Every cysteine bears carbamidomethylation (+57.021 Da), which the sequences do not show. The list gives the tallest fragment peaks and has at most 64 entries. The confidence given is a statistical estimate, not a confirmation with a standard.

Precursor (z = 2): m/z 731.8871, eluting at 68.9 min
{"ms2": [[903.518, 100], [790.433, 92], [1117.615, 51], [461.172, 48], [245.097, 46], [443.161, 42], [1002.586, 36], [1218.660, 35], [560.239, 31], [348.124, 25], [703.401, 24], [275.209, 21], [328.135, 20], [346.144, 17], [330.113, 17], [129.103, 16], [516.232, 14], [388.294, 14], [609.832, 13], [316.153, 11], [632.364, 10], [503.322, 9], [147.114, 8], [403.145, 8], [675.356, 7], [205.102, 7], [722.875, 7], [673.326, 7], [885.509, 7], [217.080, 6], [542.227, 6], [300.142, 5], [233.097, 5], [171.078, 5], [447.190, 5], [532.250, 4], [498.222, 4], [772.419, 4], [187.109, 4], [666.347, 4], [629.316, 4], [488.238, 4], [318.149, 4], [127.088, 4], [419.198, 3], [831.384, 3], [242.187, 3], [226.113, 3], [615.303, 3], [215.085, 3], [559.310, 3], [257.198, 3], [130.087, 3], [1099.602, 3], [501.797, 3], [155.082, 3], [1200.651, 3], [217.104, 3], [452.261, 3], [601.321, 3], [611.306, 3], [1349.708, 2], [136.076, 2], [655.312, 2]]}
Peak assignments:
- y1 +K, 147.114
- y2 +K, 275.209
- y3 +I, 388.294
- y4 +D, 503.322
- y5 +E, 632.364
- y6 +A, 703.401
- y7 +S, 790.433
- y8 +L, 903.518
- y8^2, 452.261
- y9 +V, 1002.586
- y9^2, 501.797
- y10 +D, 1117.615
- y10^2, 559.310
- y11 +T, 1218.660
- y11^2, 609.832
- y12 +M, 1349.708
- y12^2, 675.356
- b2 +[Acetyl]-AM, 245.097
- b3 +T, 346.144
- b4 +D, 461.172
- b5 +V, 560.239
- b6 +L, 673.326
- y1-H2O, 129.103
- y1-NH3, 130.087
- y2-H2O, 257.198
- y7-H2O, 772.419
- y8-H2O, 885.509
- y10-H2O, 1099.602
- y11-H2O, 1200.651
- y11-NH3^2, 601.321
- y12-H2O^2, 666.347
- b3-H2O, 328.135
- b4-H2O, 443.161
- b5-H2O, 542.227
- b6-H2O, 655.312
- a2, 217.104
- a3, 318.149
- a5, 532.250
- p-H2O^2, 722.875
- MT-CO internal, 205.102
- MT-H2O internal, 215.085
- MT internal, 233.097
- IK internal, 242.187
- TDV internal, 316.153
- MTD-H2O internal, 330.113
- MTD internal, 348.124
- SAED internal, 403.145
- MTDV internal, 447.190
Match: [Acetyl]-AMTDVLSAEDIKK 90%
Explained intensity: 92%
Bonds covered: 12 of 12
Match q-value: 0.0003
From protein: Parvalbumin (PVALB, A0A6J0T480)
Neutral mass: 1461.760 Da
Order taken from the database: none

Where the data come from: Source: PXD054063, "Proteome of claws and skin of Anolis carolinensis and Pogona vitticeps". The study's record names Anolis carolinensis and Pogona vitticeps. Experimental condition: material: back skin. Enzymatic digestion was performed using trypsin. The fragmentation method was HCD, and the measurements were made on Orbitrap Exploris 480.